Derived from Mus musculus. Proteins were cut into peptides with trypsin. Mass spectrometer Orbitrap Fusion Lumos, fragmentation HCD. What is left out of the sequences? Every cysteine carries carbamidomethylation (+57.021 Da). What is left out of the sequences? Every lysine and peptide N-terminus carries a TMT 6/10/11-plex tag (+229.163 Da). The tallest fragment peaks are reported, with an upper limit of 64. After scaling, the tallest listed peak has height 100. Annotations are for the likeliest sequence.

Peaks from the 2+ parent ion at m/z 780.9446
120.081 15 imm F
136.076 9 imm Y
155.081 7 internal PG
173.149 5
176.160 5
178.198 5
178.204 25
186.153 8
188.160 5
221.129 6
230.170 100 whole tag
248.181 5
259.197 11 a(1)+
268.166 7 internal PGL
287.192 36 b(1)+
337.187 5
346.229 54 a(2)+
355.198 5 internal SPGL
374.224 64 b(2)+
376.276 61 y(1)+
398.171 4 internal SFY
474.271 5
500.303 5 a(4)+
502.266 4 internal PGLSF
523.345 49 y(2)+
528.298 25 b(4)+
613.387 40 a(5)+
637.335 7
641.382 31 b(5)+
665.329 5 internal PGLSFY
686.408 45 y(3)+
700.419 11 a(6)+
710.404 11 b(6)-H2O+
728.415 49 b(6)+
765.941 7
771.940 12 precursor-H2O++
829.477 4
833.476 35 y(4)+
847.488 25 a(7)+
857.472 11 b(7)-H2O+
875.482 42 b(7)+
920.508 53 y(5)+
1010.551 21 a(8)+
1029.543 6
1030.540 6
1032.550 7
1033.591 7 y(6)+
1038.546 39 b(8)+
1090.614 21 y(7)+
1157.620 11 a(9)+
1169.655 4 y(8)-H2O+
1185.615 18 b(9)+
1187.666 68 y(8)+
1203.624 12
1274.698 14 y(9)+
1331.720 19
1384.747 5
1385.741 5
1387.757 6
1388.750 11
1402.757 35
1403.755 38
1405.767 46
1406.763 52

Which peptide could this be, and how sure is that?
GSPGLSFYFK
P(correct): 0.99

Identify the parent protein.
Beta-mannosidase (Manba, Q8K2I4), residues 335 to 344.

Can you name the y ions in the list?
y1, y2, y3, y4, y5, y6, y7, y8 and y9.